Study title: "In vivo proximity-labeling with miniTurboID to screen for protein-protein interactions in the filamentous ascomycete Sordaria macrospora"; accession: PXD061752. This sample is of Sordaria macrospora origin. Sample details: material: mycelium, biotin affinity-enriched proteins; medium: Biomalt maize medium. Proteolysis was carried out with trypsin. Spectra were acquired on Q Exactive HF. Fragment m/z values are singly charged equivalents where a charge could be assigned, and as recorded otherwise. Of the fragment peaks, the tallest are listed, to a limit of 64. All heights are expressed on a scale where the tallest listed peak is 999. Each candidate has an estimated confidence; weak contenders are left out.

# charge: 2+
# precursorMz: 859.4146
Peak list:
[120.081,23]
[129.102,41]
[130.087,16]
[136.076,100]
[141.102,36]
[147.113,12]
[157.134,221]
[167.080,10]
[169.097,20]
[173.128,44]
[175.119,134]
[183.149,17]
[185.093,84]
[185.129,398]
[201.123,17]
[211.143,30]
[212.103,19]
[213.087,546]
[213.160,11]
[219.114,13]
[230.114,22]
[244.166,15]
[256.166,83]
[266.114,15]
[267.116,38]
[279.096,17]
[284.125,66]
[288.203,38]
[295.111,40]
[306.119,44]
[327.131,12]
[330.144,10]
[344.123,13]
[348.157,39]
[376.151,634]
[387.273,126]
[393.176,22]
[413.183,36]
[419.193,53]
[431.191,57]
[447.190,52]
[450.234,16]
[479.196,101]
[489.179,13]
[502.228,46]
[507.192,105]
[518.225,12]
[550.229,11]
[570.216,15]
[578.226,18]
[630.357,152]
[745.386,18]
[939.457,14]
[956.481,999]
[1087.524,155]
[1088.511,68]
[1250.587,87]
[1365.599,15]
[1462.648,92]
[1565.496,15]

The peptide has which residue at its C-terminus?
It is arginine (R).

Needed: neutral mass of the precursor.
The calculation (m/z − 1.00728) × 2 returns 1716.815 Da.

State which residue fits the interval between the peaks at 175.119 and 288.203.
A residue mass of 113.084, that of leucine or isoleucine (L/I), matches the observed gap of 113.084.

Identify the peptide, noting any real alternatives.
IAAPDYMPNDQDVLR
Assignment confidence: 0.99

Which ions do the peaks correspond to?
175.119 → y1+
288.203 → y2+
387.273 → y3+
630.357 → y5+
745.386 → y6+
956.481 → y8+
1087.524 → y9+
1250.587 → y10+
185.129 → b2+
256.166 → b3+
939.457 → y8-NH3+
450.234 → b5-H2O+
157.134 → a2+
141.102 → int AP-CO
169.097 → int AP
185.093 → int PD-CO
212.103 → int PN
213.087 → int PD
213.160 → int VL
267.116 → int YM-CO
279.096 → int DY
284.125 → int APD
295.111 → int YM
327.131 → int PND
376.151 → int PDY
447.190 → int APDY
507.192 → int PDYM
570.216 → int PNDQD
136.076 → immonium Y

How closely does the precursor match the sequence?
By calculation the m/z is 859.4143, which means an error of +0.3 ppm.